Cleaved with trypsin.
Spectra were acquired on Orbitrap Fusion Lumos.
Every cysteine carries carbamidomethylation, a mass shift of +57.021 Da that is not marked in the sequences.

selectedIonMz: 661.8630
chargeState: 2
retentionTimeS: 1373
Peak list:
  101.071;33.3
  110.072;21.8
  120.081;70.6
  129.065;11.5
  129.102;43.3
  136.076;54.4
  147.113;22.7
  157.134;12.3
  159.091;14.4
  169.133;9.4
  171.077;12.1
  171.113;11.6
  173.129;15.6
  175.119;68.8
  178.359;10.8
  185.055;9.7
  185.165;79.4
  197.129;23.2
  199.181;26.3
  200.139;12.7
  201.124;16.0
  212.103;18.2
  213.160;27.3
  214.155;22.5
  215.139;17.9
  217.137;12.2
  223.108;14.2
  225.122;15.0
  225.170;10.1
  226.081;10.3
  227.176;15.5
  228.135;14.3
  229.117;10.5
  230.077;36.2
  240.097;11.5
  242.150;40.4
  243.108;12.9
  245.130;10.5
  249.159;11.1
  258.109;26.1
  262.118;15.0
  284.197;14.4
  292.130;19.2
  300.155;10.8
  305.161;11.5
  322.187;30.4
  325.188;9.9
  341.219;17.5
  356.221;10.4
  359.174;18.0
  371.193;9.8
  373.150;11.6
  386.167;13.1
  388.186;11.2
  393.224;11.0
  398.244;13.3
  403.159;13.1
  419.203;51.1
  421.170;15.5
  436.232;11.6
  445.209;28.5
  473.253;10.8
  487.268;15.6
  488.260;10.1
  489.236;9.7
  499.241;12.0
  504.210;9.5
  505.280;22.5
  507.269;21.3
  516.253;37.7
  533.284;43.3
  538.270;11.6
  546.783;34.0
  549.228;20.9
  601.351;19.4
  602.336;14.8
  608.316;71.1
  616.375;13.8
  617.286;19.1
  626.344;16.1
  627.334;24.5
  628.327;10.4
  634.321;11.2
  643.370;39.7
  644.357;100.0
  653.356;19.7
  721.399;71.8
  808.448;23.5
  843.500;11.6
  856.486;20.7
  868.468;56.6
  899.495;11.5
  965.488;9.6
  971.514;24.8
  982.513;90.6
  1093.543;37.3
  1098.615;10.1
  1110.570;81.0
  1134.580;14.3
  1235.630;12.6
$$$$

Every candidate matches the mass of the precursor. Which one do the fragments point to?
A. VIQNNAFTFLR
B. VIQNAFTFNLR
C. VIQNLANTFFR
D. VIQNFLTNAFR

Option D, VIQNFLTNAFR.

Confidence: confident, 99%
Labelled peaks:
imm(Q)	101.071
imm(F)	120.081
y1	175.119
a2	185.165
b2	213.160
y2-NH3	305.161
y2	322.187
b3	341.219
y3	393.224
y4	507.269
y9-H2O++	546.783
b5	602.336
y5	608.316
parent-NH3++	653.356
y6	721.399
y7	868.468
y8-NH3	965.488
y8	982.513
y9-NH3	1093.543
y9	1110.570